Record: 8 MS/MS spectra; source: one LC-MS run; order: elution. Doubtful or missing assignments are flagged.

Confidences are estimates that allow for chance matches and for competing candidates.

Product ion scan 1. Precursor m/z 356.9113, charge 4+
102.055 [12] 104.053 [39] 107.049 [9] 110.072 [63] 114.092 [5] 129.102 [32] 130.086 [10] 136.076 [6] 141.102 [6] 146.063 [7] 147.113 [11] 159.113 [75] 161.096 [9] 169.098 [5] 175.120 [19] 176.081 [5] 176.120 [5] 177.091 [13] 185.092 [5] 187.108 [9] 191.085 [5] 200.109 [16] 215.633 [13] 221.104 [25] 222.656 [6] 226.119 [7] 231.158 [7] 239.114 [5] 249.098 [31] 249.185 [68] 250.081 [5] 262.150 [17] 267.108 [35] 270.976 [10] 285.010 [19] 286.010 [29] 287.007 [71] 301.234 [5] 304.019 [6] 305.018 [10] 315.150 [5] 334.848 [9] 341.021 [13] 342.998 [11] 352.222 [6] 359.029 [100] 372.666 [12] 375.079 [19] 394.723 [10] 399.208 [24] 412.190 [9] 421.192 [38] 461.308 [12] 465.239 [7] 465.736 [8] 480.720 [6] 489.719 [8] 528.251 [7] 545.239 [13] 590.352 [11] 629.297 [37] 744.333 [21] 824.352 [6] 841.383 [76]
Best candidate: MSVEHPDTEHSR
Assignment confidence: secure
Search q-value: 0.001
Cleavage: one end was not made by the enzyme
Residues the ladder does not order: M1-E4
Ions assigned:
102.055 [12][imm E] 104.053 [39][imm M] 107.049 [9][?] 110.072 [63][imm H] 114.092 [5][?] 129.102 [32][?] 130.086 [10][?] 136.076 [6][?] 141.102 [6][?] 146.063 [7][?] 147.113 [11][?] 159.113 [75][?] 161.096 [9][?] 169.098 [5][?] 175.120 [19][y1] 176.081 [5][?] 176.120 [5][?] 177.091 [13][?] 185.092 [5][?] 187.108 [9][?] 191.085 [5][a2] 200.109 [16][y3^2+] 215.633 [13][?] 221.104 [25][?] 222.656 [6][?] 226.119 [7][?] 231.158 [7][?] 239.114 [5][?] 249.098 [31][?] 249.185 [68][?] 250.081 [5][?] 262.150 [17][y2] 267.108 [35][?] 270.976 [10][?] 285.010 [19][?] 286.010 [29][?] 287.007 [71][?] 301.234 [5][?] 304.019 [6][?] 305.018 [10][?] 315.150 [5][y5^2+] 334.848 [9][?] 341.021 [13][?] 342.998 [11][?] 352.222 [6][?] 359.029 [100][?] 372.666 [12][y6^2+] 375.079 [19][?] 394.723 [10][?] 399.208 [24][y3] 412.190 [9][y7-H2O^2+] 421.192 [38][y7^2+] 461.308 [12][?] 465.239 [7][?] 465.736 [8][?] 480.720 [6][y8-H2O^2+] 489.719 [8][y8^2+] 528.251 [7][y4] 545.239 [13][y9-H2O^2+] 590.352 [11][?] 629.297 [37][y5] 744.333 [21][y6] 824.352 [6][y7-NH3] 841.383 [76][y7]

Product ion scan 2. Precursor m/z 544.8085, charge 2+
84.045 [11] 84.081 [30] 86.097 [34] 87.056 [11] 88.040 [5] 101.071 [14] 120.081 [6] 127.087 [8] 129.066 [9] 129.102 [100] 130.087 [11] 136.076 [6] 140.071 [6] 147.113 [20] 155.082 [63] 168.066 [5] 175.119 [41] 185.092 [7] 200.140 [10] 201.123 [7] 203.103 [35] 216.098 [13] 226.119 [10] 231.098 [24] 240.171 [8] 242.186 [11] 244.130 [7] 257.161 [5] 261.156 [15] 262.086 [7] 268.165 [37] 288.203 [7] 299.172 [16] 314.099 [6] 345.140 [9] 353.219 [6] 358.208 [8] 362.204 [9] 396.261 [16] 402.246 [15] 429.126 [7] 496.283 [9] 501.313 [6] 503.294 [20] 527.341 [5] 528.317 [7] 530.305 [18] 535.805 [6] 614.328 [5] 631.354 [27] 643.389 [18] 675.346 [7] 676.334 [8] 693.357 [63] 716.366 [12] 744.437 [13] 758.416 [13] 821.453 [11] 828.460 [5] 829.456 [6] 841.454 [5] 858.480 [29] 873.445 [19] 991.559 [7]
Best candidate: PGLKPSFTNK
Assignment confidence: secure
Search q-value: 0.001
Cleavage: one end was not made by the enzyme
Residues the ladder does not order: P5-F7
Ions assigned:
84.045 [11][?] 84.081 [30][imm K-NH3] 86.097 [34][imm L/I] 87.056 [11][imm N] 88.040 [5][?] 101.071 [14][?] 120.081 [6][imm F] 127.087 [8][a2] 129.066 [9][?] 129.102 [100][y1-H2O] 130.087 [11][y1-NH3] 136.076 [6][?] 140.071 [6][?] 147.113 [20][y1] 155.082 [63][b2] 168.066 [5][?] 175.119 [41][?] 185.092 [7][?] 200.140 [10][?] 201.123 [7][?] 203.103 [35][?] 216.098 [13][?] 226.119 [10][?] 231.098 [24][?] 240.171 [8][a3] 242.186 [11][?] 244.130 [7][y2-NH3] 257.161 [5][?] 261.156 [15][y2] 262.086 [7][?] 268.165 [37][b3] 288.203 [7][?] 299.172 [16][?] 314.099 [6][?] 345.140 [9][?] 353.219 [6][?] 358.208 [8][?] 362.204 [9][y3] 396.261 [16][b4] 402.246 [15][?] 429.126 [7][?] 496.283 [9][y9^2+] 501.313 [6][?] 503.294 [20][?] 527.341 [5][?] 528.317 [7][?] 530.305 [18][?] 535.805 [6][p-H2O^2+] 614.328 [5][?] 631.354 [27][?] 643.389 [18][?] 675.346 [7][y6-H2O] 676.334 [8][y6-NH3] 693.357 [63][y6] 716.366 [12][?] 744.437 [13][?] 758.416 [13][?] 821.453 [11][y7] 828.460 [5][b8] 829.456 [6][?] 841.454 [5][?] 858.480 [29][?] 873.445 [19][?] 991.559 [7][y9]

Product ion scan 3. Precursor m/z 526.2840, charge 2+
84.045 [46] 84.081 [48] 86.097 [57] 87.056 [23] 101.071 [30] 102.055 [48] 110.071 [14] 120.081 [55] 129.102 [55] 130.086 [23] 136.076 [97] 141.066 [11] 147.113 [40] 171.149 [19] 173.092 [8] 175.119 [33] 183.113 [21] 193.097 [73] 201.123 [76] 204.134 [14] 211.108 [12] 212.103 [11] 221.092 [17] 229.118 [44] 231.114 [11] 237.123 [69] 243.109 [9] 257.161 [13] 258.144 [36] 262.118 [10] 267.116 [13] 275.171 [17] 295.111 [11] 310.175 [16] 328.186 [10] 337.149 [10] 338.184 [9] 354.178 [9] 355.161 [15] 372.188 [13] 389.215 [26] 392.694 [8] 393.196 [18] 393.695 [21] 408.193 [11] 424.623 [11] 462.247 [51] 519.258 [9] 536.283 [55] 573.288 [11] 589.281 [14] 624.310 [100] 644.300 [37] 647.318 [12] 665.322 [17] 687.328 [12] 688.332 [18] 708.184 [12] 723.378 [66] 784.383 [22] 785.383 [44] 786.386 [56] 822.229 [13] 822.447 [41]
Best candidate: EVVVSAQYR via the M+1 peak
Assignment confidence: secure
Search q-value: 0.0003
Residues the ladder does not order: E1-V2, S5-Q7
Ions assigned:
84.045 [46][imm E-H2O] 84.081 [48][?] 86.097 [57][?] 87.056 [23][?] 101.071 [30][imm Q] 102.055 [48][a1] 110.071 [14][?] 120.081 [55][?] 129.102 [55][?] 130.086 [23][?] 136.076 [97][imm Y] 141.066 [11][?] 147.113 [40][?] 171.149 [19][?] 173.092 [8][?] 175.119 [33][y1] 183.113 [21][?] 193.097 [73][?] 201.123 [76][a2] 204.134 [14][?] 211.108 [12][b2-H2O] 212.103 [11][?] 221.092 [17][?] 229.118 [44][b2] 231.114 [11][?] 237.123 [69][?] 243.109 [9][?] 257.161 [13][?] 258.144 [36][internal-VSA] 262.118 [10][?] 267.116 [13][?] 275.171 [17][?] 295.111 [11][?] 310.175 [16][b3-H2O] 328.186 [10][b3] 337.149 [10][?] 338.184 [9][y2] 354.178 [9][?] 355.161 [15][?] 372.188 [13][?] 389.215 [26][?] 392.694 [8][?] 393.196 [18][?] 393.695 [21][?] 408.193 [11][?] 424.623 [11][?] 462.247 [51][?] 519.258 [9][?] 536.283 [55][?] 573.288 [11][?] 589.281 [14][?] 624.310 [100][y5] 644.300 [37][?] 647.318 [12][?] 665.322 [17][?] 687.328 [12][?] 688.332 [18][?] 708.184 [12][?] 723.378 [66][y6] 784.383 [22][?] 785.383 [44][?] 786.386 [56][?] 822.229 [13][?] 822.447 [41][y7]

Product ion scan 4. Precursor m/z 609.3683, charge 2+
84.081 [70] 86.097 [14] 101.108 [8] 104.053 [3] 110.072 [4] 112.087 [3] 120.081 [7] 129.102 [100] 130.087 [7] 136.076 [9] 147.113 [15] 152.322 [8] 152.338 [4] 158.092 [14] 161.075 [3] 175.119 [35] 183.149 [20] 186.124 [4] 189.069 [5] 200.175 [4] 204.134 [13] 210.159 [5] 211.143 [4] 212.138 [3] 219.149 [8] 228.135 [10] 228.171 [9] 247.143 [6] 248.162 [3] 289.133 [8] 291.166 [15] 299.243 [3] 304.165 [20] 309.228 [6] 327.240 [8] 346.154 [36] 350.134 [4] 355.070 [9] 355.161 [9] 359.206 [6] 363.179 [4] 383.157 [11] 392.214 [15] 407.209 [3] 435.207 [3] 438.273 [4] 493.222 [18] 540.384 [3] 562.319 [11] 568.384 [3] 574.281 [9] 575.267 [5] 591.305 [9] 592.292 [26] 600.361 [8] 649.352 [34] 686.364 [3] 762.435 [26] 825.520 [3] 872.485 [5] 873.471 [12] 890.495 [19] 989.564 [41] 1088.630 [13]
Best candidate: KVVPGDTLLFK via the M+1 peak
Assignment confidence: favoured
Ions assigned:
84.081 [70][imm K-NH3] 86.097 [14][imm L/I] 101.108 [8][a1] 104.053 [3][?] 110.072 [4][?] 112.087 [3][?] 120.081 [7][imm F] 129.102 [100][y1-H2O] 130.087 [7][y1-NH3] 136.076 [9][?] 147.113 [15][y1] 152.322 [8][?] 152.338 [4][?] 158.092 [14][?] 161.075 [3][?] 175.119 [35][?] 183.149 [20][?] 186.124 [4][?] 189.069 [5][?] 200.175 [4][a2] 204.134 [13][?] 210.159 [5][b2-H2O] 211.143 [4][b2-NH3] 212.138 [3][?] 219.149 [8][?] 228.135 [10][?] 228.171 [9][b2] 247.143 [6][?] 248.162 [3][?] 289.133 [8][?] 291.166 [15][?] 299.243 [3][a3] 304.165 [20][?] 309.228 [6][b3-H2O] 327.240 [8][b3] 346.154 [36][?] 350.134 [4][?] 355.070 [9][?] 355.161 [9][?] 359.206 [6][?] 363.179 [4][?] 383.157 [11][?] 392.214 [15][?] 407.209 [3][?] 435.207 [3][?] 438.273 [4][?] 493.222 [18][?] 540.384 [3][?] 562.319 [11][?] 568.384 [3][?] 574.281 [9][?] 575.267 [5][?] 591.305 [9][?] 592.292 [26][?] 600.361 [8][p-NH3^2+] 649.352 [34][?] 686.364 [3][?] 762.435 [26][?] 825.520 [3][?] 872.485 [5][y8-H2O] 873.471 [12][y8-NH3] 890.495 [19][y8] 989.564 [41][y9] 1088.630 [13][y10]

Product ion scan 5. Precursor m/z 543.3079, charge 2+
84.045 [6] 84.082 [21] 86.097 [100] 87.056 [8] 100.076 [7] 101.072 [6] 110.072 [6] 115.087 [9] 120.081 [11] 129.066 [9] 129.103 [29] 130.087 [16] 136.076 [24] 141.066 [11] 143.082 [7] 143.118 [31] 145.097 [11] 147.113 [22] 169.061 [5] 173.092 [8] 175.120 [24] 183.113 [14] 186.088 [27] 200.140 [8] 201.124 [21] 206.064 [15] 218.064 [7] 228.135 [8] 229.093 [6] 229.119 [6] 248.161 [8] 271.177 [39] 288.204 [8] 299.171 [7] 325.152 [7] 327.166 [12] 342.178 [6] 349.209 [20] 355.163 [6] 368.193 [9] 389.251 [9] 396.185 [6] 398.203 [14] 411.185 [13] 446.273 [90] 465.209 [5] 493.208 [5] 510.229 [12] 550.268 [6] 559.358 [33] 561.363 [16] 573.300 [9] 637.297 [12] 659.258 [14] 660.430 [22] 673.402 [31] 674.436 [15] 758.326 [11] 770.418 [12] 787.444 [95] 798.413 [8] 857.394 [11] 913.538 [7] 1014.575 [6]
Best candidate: AGGINNLGTLR
Assignment confidence: uncertain
Runners-up: AGGINNIGTLR, uncertain
The sequence fits with Ile and with Leu.
Ions assigned (first sequence):
84.045 [6][?] 84.082 [21][?] 86.097 [100][imm L/I] 87.056 [8][imm N] 100.076 [7][?] 101.072 [6][a2] 110.072 [6][?] 115.087 [9][?] 120.081 [11][?] 129.066 [9][b2] 129.103 [29][?] 130.087 [16][?] 136.076 [24][?] 141.066 [11][?] 143.082 [7][?] 143.118 [31][?] 145.097 [11][?] 147.113 [22][?] 169.061 [5][?] 173.092 [8][?] 175.120 [24][y1] 183.113 [14][?] 186.088 [27][b3] 200.140 [8][internal-IN-CO] 201.124 [21][?] 206.064 [15][?] 218.064 [7][?] 228.135 [8][internal-IN] 229.093 [6][internal-NN] 229.119 [6][?] 248.161 [8][?] 271.177 [39][y2-NH3] 288.204 [8][y2] 299.171 [7][b4] 325.152 [7][?] 327.166 [12][?] 342.178 [6][internal-INN] 349.209 [20][?] 355.163 [6][?] 368.193 [9][?] 389.251 [9][y3] 396.185 [6][b5-NH3] 398.203 [14][?] 411.185 [13][?] 446.273 [90][y4] 465.209 [5][?] 493.208 [5][?] 510.229 [12][b6-NH3] 550.268 [6][?] 559.358 [33][y5] 561.363 [16][?] 573.300 [9][?] 637.297 [12][?] 659.258 [14][?] 660.430 [22][?] 673.402 [31][y6] 674.436 [15][?] 758.326 [11][?] 770.418 [12][y7-NH3] 787.444 [95][y7] 798.413 [8][b9] 857.394 [11][?] 913.538 [7][?] 1014.575 [6][y10]

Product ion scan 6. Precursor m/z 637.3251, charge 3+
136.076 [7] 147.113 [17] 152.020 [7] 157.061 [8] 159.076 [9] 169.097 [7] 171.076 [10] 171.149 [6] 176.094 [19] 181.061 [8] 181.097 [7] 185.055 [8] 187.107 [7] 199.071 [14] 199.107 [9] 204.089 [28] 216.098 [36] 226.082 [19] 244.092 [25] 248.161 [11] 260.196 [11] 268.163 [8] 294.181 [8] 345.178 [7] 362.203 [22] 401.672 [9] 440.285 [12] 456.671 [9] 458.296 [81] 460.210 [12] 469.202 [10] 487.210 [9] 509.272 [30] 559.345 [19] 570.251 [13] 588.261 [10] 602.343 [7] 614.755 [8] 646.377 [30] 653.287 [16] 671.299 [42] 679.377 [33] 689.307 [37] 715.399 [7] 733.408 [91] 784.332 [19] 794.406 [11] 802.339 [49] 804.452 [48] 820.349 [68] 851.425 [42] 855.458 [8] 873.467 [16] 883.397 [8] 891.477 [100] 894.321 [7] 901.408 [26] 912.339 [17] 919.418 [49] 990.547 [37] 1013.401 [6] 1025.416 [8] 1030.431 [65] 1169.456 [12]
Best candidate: TPSSGGTTMVVSASSTPTLK via the M+1 peak
Assignment confidence: secure
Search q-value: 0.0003
Residues the ladder does not order: T1-P2, S3-G6, P17-T18
Ions assigned:
136.076 [7][?] 147.113 [17][y1] 152.020 [7][?] 157.061 [8][?] 159.076 [9][internal-GT] 169.097 [7][internal-VS-H2O] 171.076 [10][?] 171.149 [6][?] 176.094 [19][?] 181.061 [8][?] 181.097 [7][b2-H2O] 185.055 [8][?] 187.107 [7][internal-VS] 199.071 [14][?] 199.107 [9][b2] 204.089 [28][?] 216.098 [36][internal-GGT] 226.082 [19][?] 244.092 [25][?] 248.161 [11][?] 260.196 [11][y2] 268.163 [8][?] 294.181 [8][?] 345.178 [7][internal-VSAS] 362.203 [22][?] 401.672 [9][?] 440.285 [12][y4-H2O] 456.671 [9][?] 458.296 [81][y4] 460.210 [12][?] 469.202 [10][b6-H2O] 487.210 [9][b6] 509.272 [30][?] 559.345 [19][y5] 570.251 [13][b7-H2O] 588.261 [10][b7] 602.343 [7][?] 614.755 [8][?] 646.377 [30][y6] 653.287 [16][?] 671.299 [42][b8-H2O] 679.377 [33][?] 689.307 [37][b8] 715.399 [7][y7-H2O] 733.408 [91][y7] 784.332 [19][?] 794.406 [11][?] 802.339 [49][b9-H2O] 804.452 [48][y8] 820.349 [68][b9] 851.425 [42][?] 855.458 [8][?] 873.467 [16][y9-H2O] 883.397 [8][?] 891.477 [100][y9] 894.321 [7][?] 901.408 [26][b10-H2O] 912.339 [17][?] 919.418 [49][b10] 990.547 [37][y10] 1013.401 [6][?] 1025.416 [8][?] 1030.431 [65][?] 1169.456 [12][?]

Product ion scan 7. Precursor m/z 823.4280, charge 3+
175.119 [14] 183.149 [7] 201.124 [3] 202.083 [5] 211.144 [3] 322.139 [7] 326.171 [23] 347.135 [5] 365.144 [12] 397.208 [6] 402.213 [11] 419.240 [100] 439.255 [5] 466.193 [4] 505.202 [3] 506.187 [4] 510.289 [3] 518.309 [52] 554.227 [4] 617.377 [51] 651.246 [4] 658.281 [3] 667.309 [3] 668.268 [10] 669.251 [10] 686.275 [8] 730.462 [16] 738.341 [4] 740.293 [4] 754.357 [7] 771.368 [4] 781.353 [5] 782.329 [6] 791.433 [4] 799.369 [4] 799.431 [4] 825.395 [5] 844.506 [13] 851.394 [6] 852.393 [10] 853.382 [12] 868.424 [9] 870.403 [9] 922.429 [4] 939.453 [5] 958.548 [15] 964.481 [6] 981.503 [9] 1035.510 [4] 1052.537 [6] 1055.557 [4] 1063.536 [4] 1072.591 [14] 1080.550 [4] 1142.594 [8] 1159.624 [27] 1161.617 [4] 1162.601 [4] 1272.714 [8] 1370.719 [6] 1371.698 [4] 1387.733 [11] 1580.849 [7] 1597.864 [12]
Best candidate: NSYTGYIAPLDLSNNNLVVPFR via the M+1 peak
Assignment confidence: secure
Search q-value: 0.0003
Residues the ladder does not order: N1-S2, G5-Y6, P9-L10, P20-F21
Ions assigned:
175.119 [14][y1] 183.149 [7][internal-PL-CO] 201.124 [3][internal-LS] 202.083 [5][b2] 211.144 [3][internal-PL] 322.139 [7][internal-YTG] 326.171 [23][internal-PLD] 347.135 [5][b3-H2O] 365.144 [12][b3] 397.208 [6][internal-APLD] 402.213 [11][y3-NH3] 419.240 [100][y3] 439.255 [5][internal-PLDL] 466.193 [4][b4] 505.202 [3][b5-H2O] 506.187 [4][b5-NH3] 510.289 [3][?] 518.309 [52][y4] 554.227 [4][?] 617.377 [51][y5] 651.246 [4][?] 658.281 [3][a6] 667.309 [3][?] 668.268 [10][b6-H2O] 669.251 [10][b6-NH3] 686.275 [8][b6] 730.462 [16][y6] 738.341 [4][?] 740.293 [4][?] 754.357 [7][?] 771.368 [4][a7] 781.353 [5][b7-H2O] 782.329 [6][b7-NH3] 791.433 [4][?] 799.369 [4][b7] 799.431 [4][y14^2+] 825.395 [5][?] 844.506 [13][y7] 851.394 [6][?] 852.393 [10][b8-H2O] 853.382 [12][?] 868.424 [9][?] 870.403 [9][b8] 922.429 [4][?] 939.453 [5][?] 958.548 [15][y8] 964.481 [6][?] 981.503 [9][?] 1035.510 [4][?] 1052.537 [6][?] 1055.557 [4][y9-NH3] 1063.536 [4][?] 1072.591 [14][y9] 1080.550 [4][?] 1142.594 [8][y10-NH3] 1159.624 [27][y10] 1161.617 [4][?] 1162.601 [4][?] 1272.714 [8][y11] 1370.719 [6][y12-NH3] 1371.698 [4][?] 1387.733 [11][y12] 1580.849 [7][y14-NH3] 1597.864 [12][y14]

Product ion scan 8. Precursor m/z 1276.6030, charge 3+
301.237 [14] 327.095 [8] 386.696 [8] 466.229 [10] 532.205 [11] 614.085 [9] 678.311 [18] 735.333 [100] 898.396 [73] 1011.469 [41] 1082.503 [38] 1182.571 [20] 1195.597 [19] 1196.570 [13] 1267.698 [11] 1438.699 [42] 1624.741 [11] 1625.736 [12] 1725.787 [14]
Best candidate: ITLDNTFTEFIYEIGENTTWGDALALYGPDFDGK via the M+1 peak
Assignment confidence: favoured
Runners-up: ITLDNTFTEFIYEIGEN[Deamidated]TTWGDALALYGPDFDGK, outside chance
Deamidation and a 13C precursor both add about 1 Da.
Ions assigned (first sequence):
301.237 [14][?] 327.095 [8][?] 386.696 [8][?] 466.229 [10][y4] 532.205 [11][internal-PDFDG] 614.085 [9][?] 678.311 [18][y6] 735.333 [100][y7] 898.396 [73][y8] 1011.469 [41][y9] 1082.503 [38][y10] 1182.571 [20][b10] 1195.597 [19][y11] 1196.570 [13][?] 1267.698 [11][?] 1438.699 [42][y14] 1624.741 [11][y15] 1625.736 [12][y15 M+1] 1725.787 [14][y16]

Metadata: Derived from Segatella baroniae B14. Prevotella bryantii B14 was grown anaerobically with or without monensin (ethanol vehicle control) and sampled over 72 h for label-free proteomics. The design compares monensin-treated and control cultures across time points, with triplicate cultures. Sample details: strain: B14; material: cells; medium: M2-B. Protein digestion was performed with trypsin. Fragmentation: HCD; instrument: Q Exactive HF.